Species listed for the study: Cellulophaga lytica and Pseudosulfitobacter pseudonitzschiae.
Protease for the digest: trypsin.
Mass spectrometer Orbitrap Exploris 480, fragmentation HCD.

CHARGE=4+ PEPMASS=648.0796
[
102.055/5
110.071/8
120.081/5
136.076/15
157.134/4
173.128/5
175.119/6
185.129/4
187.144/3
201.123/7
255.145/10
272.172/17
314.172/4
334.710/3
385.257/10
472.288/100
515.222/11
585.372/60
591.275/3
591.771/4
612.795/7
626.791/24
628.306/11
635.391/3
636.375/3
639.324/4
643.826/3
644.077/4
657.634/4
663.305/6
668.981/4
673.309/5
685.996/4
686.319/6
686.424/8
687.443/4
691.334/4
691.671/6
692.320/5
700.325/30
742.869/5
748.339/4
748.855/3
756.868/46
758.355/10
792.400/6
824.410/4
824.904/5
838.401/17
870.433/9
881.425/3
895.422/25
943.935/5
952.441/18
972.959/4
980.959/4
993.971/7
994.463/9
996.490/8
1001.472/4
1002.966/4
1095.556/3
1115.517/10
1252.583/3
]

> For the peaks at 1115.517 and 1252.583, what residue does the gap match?
The gap amounts to 137.066; the matching residue is histidine (H) at residue mass 137.059.

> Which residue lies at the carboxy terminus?
R (arginine).

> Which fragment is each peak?
102.055 (imm E) | 110.071 (imm H) | 120.081 (imm F) | 136.076 (imm Y) | 173.128 (internal LS-28) | 175.119 (y1) | 201.123 (internal LS) | 255.145 (y2-17) | 272.172 (y2) | 334.710 (y6-18(2+)) | 385.257 (y3) | 472.288 (y4) | 515.222 (b4) | 585.372 (y5) | 626.791 (b10(2+)) | 628.306 (b5) | 643.826 (prec-17(4+)) | 644.077 (prec-17(4+) iso1) | 668.981 (b16(3+)) | 686.424 (y6) | 700.325 (b11(2+)) | 756.868 (b12(2+)) | 838.401 (b13(2+)) | 870.433 (b7) | 895.422 (b14(2+)) | 943.935 (b15-17(2+)) | 952.441 (b15(2+)) | 1001.472 (b8) | 1002.966 (b16(2+)) | 1115.517 (b9) | 1252.583 (b10)

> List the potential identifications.
RDENLELMNHFLYNNTLSIPR
Estimated confidence: confident

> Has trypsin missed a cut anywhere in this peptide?
1 skipped, after R1.

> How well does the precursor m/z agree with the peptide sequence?
m/z (calc) = 648.0774; error = +3.4 ppm.

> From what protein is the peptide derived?
Thioredoxin family protein (Celly_0898, F0RDI2, Cellulophaga lytica), residues 122 to 142.